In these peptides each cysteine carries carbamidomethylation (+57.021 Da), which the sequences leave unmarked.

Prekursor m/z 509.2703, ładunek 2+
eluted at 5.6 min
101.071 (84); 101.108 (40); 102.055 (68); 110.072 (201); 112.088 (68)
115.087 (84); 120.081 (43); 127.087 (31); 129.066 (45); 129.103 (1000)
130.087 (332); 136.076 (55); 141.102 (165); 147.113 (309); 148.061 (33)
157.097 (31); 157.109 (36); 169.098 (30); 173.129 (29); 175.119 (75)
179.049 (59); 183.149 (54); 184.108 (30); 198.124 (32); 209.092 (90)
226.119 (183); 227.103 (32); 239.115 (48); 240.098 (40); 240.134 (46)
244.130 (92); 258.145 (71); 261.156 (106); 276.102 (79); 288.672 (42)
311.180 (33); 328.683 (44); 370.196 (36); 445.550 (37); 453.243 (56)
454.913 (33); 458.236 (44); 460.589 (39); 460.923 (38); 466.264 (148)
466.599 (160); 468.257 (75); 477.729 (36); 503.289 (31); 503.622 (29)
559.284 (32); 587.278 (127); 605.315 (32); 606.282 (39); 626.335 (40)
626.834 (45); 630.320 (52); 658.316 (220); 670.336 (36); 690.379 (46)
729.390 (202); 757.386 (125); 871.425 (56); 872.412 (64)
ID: VSRDEAVNK (near certain, 98%)
Chemical formula: C41H72N14O16; Calculated monoisotopic mass: 1016.5251 Da; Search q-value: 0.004; From protein: Polyribonucleotide nucleotidyltransferase 1, mitochondrial (Pnpt1, Q8K1R3); Measured neutral mass: 1016.526 Da; Order taken from the database: V1-D4
What each peak is: 147.113 = y1+ +K, 261.156 = y2+ +N, 458.236 = b4+, 587.278 = b5+ +E, 658.316 = b6+ +A, 757.386 = b7+ +V, 871.425 = b8+ +N, 129.103 = y1-H2O+, 130.087 = y1-NH3+, 244.130 = y2-NH3+, 169.098 = b2-H2O+, 559.284 = a5+, 630.320 = a6+, 729.390 = a7+, 101.108 = immonium K, 102.055 = immonium E, 112.088 = immonium R-NH3

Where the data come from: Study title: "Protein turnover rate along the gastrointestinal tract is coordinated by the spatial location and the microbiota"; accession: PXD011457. In terms of species, the sample is from Mus musculus. The sample: fraction: SAX fraction pH 11. The digest was prepared with trypsin. Fragmented using HCD.